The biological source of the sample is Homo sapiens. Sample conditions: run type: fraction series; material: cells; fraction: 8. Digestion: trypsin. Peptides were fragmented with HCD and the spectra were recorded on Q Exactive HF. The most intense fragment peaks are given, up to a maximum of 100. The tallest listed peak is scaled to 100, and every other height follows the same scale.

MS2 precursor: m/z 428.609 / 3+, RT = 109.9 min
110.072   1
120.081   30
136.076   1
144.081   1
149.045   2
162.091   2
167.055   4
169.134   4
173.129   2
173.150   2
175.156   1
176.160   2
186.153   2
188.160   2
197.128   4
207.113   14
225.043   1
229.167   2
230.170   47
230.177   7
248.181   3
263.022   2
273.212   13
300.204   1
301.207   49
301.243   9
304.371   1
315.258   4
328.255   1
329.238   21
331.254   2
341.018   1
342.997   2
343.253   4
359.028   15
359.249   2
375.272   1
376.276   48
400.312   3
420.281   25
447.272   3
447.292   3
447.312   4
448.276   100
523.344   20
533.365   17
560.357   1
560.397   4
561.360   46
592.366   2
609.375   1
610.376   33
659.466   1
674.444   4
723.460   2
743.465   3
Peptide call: (+229.16)-AFIISFK(+229.16) (99%)
Share of listed intensity explained: 76%; Backbone bonds with an ion: 6 of 6; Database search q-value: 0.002; Neutral mass: 1282.805 Da; Residues the ladder does not order: none
Peak assignments:
- 120.081: Imm-F
- 230.170: intact tag
- 273.212: a1
- 301.207: b1
- 359.249: y1-NH3
- 376.276: y1
- 420.281: a2
- 448.276: b2
- 523.344: y2
- 533.365: a3
- 561.360: b3
- 592.366: y3-H2O
- 610.376: y3
- 674.444: b4
- 723.460: y4
- 743.465: b5-H2O